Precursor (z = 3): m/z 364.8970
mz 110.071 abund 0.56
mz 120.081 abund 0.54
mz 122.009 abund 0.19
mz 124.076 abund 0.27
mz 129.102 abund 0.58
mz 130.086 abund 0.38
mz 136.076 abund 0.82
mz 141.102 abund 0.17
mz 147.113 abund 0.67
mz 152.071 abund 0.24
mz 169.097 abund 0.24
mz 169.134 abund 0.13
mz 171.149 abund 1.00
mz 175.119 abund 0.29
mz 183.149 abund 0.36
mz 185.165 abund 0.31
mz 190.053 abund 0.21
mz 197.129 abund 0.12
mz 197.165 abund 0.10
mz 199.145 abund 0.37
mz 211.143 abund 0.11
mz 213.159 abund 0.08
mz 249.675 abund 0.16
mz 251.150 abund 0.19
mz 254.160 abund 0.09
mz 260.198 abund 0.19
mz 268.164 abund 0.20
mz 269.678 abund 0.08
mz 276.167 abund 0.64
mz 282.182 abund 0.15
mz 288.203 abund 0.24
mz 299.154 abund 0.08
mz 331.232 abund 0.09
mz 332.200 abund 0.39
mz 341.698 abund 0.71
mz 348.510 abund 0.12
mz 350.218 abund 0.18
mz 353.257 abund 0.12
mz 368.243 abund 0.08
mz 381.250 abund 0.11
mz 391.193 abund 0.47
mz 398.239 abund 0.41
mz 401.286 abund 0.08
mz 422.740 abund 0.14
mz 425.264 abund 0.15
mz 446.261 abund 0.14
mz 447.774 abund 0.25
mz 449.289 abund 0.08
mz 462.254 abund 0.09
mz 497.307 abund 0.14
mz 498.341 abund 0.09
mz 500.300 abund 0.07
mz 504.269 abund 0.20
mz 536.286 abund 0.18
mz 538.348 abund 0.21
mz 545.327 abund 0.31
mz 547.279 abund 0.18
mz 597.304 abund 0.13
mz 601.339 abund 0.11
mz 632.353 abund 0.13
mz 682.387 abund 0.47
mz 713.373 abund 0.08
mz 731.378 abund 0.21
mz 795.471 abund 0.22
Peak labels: imm. H (110.071) | y1-H2O (129.102) | y1-NH3 (130.086) | y1 (147.113) | a2 (171.149) | b2 (199.145) | y2 (260.198) | y3 (331.232) | y6++ (341.698) | internal VLH (350.218) | y7++ (398.239) | y4 (446.261) | y8++ (447.774) | internal VVLH (449.289) | y9++ (497.307) | y5 (545.327) | y6 (682.387) | y7 (795.471)
Candidate: VVVLHVDALK
P(correct): 99%
Modifications: none; Molecular formula: C51H89N13O13; Monoisotopic mass: 1091.6703 Da; Error: -1.0 ppm; Explained intensity: 42%; Bonds covered: 9 of 9; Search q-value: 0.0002; Measured neutral mass: 1091.669 Da; Stretches of unproven order: none

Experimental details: The sample is from Rattus norvegicus. The sample: strain: BXH6 recombinant inbred; material: liver; genotype: Tuft1 nonsense mutant. The digesting enzyme was trypsin. Measured on Orbitrap Exploris 480 (HCD).